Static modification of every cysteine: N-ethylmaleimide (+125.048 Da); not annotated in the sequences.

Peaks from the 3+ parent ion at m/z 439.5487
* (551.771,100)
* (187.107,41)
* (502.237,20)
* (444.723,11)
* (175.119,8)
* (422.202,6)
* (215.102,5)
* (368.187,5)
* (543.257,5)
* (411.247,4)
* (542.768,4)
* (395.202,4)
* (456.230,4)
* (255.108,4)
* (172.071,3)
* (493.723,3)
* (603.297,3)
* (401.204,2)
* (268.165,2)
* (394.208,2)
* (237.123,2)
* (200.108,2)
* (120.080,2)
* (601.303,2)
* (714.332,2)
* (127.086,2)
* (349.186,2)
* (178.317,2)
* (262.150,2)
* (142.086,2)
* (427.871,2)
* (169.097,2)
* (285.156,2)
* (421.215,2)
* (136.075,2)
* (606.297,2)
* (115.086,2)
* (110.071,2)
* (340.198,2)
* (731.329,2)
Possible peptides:
1) DVVDREFGHSR, 0.99
Modifications: none
Formula: C55H85N19O19
Bond coverage: 9 of 10
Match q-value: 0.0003
Observed mass: 1315.624 Da
Residues the ladder does not order: R5-E6
What each peak is:
- 110.071: Imm-H
- 120.080: Imm-F
- 175.119: y1
- 187.107: a2
- 200.108: y3^2+
- 215.102: b2
- 262.150: y2
- 401.204: y10^3+
- 422.202: b7-H2O^2+
- 444.723: y7^2+
- 456.230: y4
- 493.723: y8-NH3^2+
- 502.237: y8^2+
- 542.768: y9-H2O^2+
- 543.257: y9-NH3^2+
- 551.771: y9^2+
- 601.303: y10^2+
- 603.297: y5
- 714.332: b6

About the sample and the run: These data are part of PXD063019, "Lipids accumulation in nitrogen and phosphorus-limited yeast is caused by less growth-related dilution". Species in the dataset: Yarrowia lipolytica and Rhodotorula toruloides. Conditions of this sample: strain: IFO0880; material: cells; method: label-free data-dependent acquisition, Orbitrap Fusion Lumos. Protein digestion was performed with trypsin. Fragmented by HCD.